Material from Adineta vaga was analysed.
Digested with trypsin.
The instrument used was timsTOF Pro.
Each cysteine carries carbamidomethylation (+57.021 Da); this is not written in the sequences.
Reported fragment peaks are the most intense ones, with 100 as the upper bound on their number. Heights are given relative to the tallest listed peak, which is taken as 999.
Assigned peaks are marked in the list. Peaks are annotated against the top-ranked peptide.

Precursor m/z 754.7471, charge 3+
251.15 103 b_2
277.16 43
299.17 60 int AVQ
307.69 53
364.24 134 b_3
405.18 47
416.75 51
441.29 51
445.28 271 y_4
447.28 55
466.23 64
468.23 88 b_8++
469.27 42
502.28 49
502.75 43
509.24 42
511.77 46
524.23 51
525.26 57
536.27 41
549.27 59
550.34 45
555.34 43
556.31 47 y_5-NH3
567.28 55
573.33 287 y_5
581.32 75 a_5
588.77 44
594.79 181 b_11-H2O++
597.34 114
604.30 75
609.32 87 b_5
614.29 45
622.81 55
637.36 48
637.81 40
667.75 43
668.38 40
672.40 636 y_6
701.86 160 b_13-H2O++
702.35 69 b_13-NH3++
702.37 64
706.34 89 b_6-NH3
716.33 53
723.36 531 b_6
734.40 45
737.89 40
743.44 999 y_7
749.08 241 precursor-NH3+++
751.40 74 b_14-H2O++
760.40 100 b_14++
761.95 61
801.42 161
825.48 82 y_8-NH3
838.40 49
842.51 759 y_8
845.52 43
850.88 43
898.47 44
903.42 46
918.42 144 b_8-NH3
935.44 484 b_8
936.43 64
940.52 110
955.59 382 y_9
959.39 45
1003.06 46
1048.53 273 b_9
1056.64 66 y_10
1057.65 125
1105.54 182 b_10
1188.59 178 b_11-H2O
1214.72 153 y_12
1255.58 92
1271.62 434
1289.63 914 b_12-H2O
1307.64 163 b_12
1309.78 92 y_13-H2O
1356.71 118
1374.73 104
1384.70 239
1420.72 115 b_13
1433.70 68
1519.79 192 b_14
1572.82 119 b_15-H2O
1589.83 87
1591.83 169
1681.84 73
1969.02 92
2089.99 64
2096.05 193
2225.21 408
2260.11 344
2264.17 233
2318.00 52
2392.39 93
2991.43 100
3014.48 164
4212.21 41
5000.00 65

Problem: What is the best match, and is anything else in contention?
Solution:
1. LHIMNNPDIGTTLVAVQGLQK - confident, 99%

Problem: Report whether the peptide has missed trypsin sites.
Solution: It has none.

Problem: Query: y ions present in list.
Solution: y4, y5, y6, y7, y8, y9, y10 and y12.

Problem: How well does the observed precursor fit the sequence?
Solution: The error is -0.3 ppm, given a calculated m/z of 754.7473.